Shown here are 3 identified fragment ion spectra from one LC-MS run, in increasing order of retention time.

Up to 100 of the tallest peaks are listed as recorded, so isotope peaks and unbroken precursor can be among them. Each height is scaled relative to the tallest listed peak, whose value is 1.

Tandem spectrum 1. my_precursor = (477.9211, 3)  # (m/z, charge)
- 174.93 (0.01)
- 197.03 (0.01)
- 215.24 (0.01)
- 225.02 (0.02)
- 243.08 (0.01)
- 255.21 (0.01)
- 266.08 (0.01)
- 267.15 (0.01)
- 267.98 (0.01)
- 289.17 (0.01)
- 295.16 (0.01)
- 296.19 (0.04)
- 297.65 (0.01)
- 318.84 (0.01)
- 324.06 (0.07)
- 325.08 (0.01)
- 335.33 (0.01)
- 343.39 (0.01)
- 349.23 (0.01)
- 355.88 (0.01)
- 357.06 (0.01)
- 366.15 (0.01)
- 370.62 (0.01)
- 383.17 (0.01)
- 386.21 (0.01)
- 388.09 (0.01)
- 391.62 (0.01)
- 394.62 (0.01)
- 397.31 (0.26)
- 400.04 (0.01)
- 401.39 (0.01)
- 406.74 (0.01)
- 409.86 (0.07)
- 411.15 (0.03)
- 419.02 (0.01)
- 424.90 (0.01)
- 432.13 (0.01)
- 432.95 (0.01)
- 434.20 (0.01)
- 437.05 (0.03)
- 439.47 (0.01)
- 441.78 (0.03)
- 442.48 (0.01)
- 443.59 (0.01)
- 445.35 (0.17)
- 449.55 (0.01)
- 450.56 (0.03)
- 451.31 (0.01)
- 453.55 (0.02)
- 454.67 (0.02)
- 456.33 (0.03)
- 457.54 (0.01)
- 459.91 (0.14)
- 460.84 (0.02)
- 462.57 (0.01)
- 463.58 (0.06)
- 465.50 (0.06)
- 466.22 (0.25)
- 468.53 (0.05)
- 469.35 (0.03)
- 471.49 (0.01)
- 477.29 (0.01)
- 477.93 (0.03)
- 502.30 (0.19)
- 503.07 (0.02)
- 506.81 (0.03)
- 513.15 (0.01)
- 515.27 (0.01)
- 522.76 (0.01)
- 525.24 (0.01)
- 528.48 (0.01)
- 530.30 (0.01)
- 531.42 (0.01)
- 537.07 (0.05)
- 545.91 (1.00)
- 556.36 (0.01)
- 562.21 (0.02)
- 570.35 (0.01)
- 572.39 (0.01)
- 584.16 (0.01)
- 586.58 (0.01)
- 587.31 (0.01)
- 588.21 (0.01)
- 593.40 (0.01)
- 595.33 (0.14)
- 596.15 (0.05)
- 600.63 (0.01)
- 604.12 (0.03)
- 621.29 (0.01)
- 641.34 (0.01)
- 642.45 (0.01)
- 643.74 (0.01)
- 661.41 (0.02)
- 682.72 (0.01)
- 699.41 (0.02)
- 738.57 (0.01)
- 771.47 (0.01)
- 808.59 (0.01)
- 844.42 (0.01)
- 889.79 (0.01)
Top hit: ELVSNASDALEKR
Match confidence: highly likely, 90%
Labelled peaks:
324.06	b(3)-H2O
397.31	y(11)(3+)
409.86	y(7)(2+)
411.15	b(4)-H2O
445.35	y(8)(2+)
502.30	y(9)(2+)
545.91	y(10)(2+)
595.33	y(11)(2+)

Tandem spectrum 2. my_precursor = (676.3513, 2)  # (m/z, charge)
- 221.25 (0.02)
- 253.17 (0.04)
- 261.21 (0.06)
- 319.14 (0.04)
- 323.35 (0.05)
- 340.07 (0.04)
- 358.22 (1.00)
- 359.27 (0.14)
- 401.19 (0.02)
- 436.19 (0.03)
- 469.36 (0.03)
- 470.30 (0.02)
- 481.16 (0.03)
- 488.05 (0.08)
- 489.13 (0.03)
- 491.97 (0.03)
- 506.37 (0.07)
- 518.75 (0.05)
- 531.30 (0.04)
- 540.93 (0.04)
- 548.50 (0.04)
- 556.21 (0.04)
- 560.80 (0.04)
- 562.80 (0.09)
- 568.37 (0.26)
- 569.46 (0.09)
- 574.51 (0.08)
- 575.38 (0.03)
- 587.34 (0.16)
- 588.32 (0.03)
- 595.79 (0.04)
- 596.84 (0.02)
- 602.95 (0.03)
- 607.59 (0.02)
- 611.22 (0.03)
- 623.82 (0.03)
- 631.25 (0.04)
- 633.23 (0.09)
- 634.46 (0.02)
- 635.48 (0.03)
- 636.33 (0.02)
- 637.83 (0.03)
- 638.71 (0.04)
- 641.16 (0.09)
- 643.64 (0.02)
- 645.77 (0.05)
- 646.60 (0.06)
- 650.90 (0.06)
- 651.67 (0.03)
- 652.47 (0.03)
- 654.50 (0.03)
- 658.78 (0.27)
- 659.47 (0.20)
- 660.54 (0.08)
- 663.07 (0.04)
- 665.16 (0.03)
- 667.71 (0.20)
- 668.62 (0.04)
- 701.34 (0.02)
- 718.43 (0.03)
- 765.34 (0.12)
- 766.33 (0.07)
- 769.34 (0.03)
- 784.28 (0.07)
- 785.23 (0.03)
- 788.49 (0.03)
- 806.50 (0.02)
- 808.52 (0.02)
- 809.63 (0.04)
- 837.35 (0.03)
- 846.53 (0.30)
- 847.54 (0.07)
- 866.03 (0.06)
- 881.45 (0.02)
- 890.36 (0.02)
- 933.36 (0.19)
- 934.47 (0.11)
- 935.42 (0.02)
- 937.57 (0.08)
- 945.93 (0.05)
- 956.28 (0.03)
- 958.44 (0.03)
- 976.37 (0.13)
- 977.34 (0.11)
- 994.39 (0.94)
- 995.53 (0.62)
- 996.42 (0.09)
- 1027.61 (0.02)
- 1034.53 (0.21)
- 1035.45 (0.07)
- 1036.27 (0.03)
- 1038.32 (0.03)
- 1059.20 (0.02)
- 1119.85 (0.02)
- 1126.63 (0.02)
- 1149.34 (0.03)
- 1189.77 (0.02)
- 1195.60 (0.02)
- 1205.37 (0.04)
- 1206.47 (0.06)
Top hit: FGITSYDPIPGGK
Match confidence: almost certain, 99%
Labelled peaks:
261.21	y(3)
358.22	y(4)
359.27	y(4) iso1
401.19	b(4)-H2O
506.37	b(5)
568.37	y(6)
569.46	y(6) iso1
784.28	b(7)
785.23	b(7) iso1
846.53	y(8)
847.54	y(8) iso1
881.45	b(8)
933.36	y(9)
934.47	y(9) iso1
976.37	b(9)-H2O
994.39	b(9)
995.53	b(9) iso1
1034.53	y(10)
1035.45	y(10) iso1

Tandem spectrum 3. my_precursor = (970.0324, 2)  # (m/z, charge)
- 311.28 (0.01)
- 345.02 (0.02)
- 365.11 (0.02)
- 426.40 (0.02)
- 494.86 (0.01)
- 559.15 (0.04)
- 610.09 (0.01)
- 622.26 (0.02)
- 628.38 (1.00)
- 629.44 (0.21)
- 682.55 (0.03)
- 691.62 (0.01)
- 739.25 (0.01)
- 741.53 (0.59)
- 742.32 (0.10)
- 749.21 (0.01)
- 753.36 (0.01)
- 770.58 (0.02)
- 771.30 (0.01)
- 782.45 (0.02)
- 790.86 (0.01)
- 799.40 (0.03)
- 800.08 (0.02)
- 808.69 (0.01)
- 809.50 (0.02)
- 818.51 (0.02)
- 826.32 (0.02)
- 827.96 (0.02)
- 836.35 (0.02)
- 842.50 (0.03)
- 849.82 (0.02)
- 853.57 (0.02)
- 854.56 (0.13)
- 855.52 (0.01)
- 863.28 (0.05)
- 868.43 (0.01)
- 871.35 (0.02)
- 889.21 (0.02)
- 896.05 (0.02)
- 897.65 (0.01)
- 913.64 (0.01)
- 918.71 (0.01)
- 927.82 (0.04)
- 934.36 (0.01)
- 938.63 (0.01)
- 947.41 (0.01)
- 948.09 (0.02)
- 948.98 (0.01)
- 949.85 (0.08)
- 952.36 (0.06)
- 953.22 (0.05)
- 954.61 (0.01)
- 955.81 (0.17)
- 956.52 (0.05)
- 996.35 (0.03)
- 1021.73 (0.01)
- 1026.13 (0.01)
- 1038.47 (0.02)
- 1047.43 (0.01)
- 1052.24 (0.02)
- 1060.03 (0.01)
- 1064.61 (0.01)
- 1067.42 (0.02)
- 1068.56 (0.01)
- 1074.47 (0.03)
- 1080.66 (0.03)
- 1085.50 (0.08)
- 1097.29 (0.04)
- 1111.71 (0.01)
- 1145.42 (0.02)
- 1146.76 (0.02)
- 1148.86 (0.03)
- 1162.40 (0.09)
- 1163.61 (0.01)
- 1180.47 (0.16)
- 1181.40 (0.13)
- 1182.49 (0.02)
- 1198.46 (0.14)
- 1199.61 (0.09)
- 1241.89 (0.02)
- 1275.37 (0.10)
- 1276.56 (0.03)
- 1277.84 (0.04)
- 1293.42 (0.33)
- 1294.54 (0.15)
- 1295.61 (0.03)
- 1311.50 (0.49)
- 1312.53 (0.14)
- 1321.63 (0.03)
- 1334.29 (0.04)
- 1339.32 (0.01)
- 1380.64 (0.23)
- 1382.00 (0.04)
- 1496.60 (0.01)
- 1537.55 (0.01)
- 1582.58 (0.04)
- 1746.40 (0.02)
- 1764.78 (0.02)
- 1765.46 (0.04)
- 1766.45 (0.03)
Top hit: TIAASDPTNLTLLPEQVR
Match confidence: almost certain, 99%
Labelled peaks:
426.40	b(5)-H2O
559.15	b(6)
628.38	y(5)
629.44	y(5) iso1
741.53	y(6)
836.35	y(7)-H2O
854.56	y(7)
855.52	y(7) iso1
955.81	y(8)
956.52	a(10)
1085.50	b(11)
1180.47	b(12)-H2O
1181.40	b(12)-H2O iso1
1198.46	b(12)
1199.61	b(12) iso1
1311.50	b(13)
1312.53	b(13) iso1
1380.64	y(12)
1764.78	b(17)

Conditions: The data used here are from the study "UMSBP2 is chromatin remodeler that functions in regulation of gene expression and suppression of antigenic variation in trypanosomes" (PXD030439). Source organism: Trypanosoma brucei. The study examines whether the Trypanosoma brucei zinc-finger protein UMSBP2 acts as a chromatin remodeler. Proteins binding UMSBP2 were captured from cell lysate on an affinity column carrying UMSBP2, eluted with high salt, separated by SDS-PAGE, and gel bands were identified by LC-MS/MS. Experimental condition: material: cell lysate; treatment: affinity pull-down with TbUMSBP2 bait; extract: high-salt eluate, SDS-PAGE gel band, tryptic digest. Cleaved with trypsin. Fragmentation: CID; instrument: LTQ Orbitrap. Fragment tolerance: 0.5 m/z.